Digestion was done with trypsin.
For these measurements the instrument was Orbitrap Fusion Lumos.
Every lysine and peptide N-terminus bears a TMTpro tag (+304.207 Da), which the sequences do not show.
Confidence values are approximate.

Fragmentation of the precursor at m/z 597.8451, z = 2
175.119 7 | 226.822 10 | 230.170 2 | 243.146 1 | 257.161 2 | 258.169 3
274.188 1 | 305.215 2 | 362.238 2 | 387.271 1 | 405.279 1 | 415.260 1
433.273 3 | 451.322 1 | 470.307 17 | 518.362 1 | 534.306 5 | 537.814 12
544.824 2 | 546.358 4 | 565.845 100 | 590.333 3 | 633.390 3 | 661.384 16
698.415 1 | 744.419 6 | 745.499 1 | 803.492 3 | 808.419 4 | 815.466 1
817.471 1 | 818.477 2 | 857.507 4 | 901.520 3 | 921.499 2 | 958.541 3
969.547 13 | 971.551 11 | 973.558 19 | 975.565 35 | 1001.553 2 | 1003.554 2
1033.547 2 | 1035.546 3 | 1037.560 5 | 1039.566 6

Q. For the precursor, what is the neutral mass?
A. It comes to 1193.676 Da, via (m/z − 1.00728) × 2.

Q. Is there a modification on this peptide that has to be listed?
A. Yes, it is modified: oxidation on M5.

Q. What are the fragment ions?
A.
175.119 y1
257.161 y2-NH3
274.188 y2
305.215 cleaved tag
362.238 b1
387.271 y3
405.279 a2
415.260 b2-H2O
433.273 b2
470.307 y4-CH4SO
518.362 a3
534.306 y4
546.358 b3
565.845 parent-CH4SO^2+
633.390 a4
661.384 b4
698.415 y6-CH4SO
744.419 b5-CH4SO
808.419 b5
857.507 b6-CH4SO
921.499 b6

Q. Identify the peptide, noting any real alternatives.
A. GAIDM[+15.9949]IVR 99%

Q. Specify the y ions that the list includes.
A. y1, y2, y3 and y4.

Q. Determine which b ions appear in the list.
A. b1, b2, b3, b4, b5 and b6.

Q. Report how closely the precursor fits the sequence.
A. That is an error of -0.5 ppm, since the calculated m/z is 597.8454.

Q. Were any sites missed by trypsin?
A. The peptide contains none.